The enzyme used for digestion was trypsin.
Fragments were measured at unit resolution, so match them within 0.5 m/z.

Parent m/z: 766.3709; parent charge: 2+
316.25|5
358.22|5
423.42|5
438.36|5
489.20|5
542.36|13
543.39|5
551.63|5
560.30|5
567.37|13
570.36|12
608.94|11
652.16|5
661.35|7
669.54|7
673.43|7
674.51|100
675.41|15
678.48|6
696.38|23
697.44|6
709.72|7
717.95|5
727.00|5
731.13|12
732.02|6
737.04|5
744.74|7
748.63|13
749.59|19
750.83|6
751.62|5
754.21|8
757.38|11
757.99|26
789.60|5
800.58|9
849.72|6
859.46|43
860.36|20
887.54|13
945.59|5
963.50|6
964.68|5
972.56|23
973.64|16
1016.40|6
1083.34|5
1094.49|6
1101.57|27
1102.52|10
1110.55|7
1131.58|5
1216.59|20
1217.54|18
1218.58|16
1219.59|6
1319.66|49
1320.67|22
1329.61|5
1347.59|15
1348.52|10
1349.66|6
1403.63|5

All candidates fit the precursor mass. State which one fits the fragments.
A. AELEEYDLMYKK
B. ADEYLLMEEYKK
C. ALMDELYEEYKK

Candidate C. Matched b and y fragment ions: 5 for A, 9 for B and 16 for C.

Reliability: very strong, 99%
Ion assignments: 438.36: y(3); 567.37: y(4); 696.38: y(5); 859.46: y(6); 972.56: y(7); 1101.57: y(8); 1216.59: y(9); 608.94: y(9)++; 1347.59: y(10); 674.51: y(10)++; 731.13: y(11)++; 316.25: b(3); 560.30: b(5); 673.43: b(6); 1094.49: b(9); 1329.61: y(10)-H2O; 542.36: b(5)-H2O or y(8)-H2O++; 757.38: parent-H2O++; 697.44: y(5) isotope; 860.36: y(6) isotope; 973.64: y(7) isotope; 1102.52: y(8) isotope; 1217.54: y(9) isotope; 1348.52: y(10) isotope